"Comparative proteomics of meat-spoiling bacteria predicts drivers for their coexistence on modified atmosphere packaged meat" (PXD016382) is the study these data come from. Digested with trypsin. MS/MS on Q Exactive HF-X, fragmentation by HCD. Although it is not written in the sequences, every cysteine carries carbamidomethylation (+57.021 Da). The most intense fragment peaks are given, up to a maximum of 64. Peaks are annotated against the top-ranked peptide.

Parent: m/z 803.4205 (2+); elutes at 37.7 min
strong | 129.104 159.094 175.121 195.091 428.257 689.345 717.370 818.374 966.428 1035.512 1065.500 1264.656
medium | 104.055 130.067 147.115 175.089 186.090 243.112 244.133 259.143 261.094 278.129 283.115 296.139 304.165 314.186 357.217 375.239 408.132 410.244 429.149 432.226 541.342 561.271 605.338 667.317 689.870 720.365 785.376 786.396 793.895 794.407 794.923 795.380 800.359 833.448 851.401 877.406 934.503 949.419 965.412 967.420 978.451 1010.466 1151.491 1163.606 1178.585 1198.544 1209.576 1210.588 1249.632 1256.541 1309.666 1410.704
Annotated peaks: 129.104 is y(1)-H2O | 147.115 is y(1) | 244.133 is y(2)-NH3 | 357.217 is b(3) | 410.244 is b(4)-H2O | 428.257 is b(4) | 541.342 is b(5) | 851.401 is y(7) | 966.428 is y(8) | 1065.500 is y(9) | 1178.585 is y(10) | 1249.632 is y(11)
First choice: IDKAIVDGEFQENK
Confidence: confident
Not ruled out: n/a
Modified residues: none
Molecular formula: C70H112N18O25
Monoisotopic mass: 1604.8046 Da
Precursor mass error: +13.6 ppm
Bond coverage: 6 of 13
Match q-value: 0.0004
Observed mass: 1604.826 Da